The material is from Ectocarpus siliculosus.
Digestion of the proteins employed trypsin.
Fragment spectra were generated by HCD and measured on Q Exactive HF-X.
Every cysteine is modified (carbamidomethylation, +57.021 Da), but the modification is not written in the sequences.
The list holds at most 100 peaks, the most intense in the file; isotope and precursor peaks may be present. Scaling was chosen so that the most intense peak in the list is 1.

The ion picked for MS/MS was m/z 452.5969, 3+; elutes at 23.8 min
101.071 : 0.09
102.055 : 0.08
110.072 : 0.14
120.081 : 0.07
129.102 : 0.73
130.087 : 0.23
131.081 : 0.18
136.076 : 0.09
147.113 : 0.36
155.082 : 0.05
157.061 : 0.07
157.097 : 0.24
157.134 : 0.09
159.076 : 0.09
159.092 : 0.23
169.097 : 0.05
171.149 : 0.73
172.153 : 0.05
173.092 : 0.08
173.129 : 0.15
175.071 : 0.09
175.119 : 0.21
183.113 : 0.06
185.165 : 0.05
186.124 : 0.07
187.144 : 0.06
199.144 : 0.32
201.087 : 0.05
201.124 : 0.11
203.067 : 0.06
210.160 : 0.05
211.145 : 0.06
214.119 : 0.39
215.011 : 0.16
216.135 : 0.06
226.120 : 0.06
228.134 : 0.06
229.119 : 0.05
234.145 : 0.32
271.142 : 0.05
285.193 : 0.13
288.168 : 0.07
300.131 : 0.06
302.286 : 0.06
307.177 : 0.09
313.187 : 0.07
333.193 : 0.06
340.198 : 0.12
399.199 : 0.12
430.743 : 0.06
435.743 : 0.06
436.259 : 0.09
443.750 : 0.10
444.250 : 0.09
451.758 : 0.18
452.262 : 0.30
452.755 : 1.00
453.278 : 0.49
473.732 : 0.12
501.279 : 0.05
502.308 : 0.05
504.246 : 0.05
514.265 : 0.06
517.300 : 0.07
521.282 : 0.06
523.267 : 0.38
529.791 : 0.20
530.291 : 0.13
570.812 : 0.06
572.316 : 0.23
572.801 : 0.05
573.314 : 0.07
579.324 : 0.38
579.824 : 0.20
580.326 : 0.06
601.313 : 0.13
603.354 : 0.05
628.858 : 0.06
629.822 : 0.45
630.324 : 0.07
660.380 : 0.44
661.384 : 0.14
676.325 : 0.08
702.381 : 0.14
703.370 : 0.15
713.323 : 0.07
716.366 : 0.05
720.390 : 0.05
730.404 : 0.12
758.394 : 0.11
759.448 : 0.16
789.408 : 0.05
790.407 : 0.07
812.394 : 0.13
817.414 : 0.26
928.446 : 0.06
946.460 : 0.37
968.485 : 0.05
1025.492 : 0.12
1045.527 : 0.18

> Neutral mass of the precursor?
1354.769 Da, which is the difference m/z − 1.00728 multiplied by 3.

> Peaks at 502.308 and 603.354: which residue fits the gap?
The gap is 101.046, which matches threonine (T), residue mass 101.048.

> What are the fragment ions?
y1 +K = 147.113 | y4 +AQR = 502.308 | y5 +T = 603.354 | y6 +G = 660.380 | y7 +V = 759.448 | y9^2 +NQ = 501.279 | y10^2 +G = 529.791 | y11^2 +V = 579.324 | y12^2 +V = 628.858 | b2 +VV = 199.144 | y1-18 = 129.102 | y1-17 = 130.087 | y8-17^2 = 435.743 | y11-17^2 = 570.812 | a2 = 171.149 | VGN internal = 271.142 | GNQ internal = 300.131 | VGNQ internal = 399.199 | Q immonium = 101.071 | a2 iso1 = 172.153 | y10^2 iso1 = 530.291 | y11^2 iso1 = 579.824 | y11^2 iso2 = 580.326 | y6 iso1 = 661.384

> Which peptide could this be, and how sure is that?
VVVGNQVGTAQRK - confident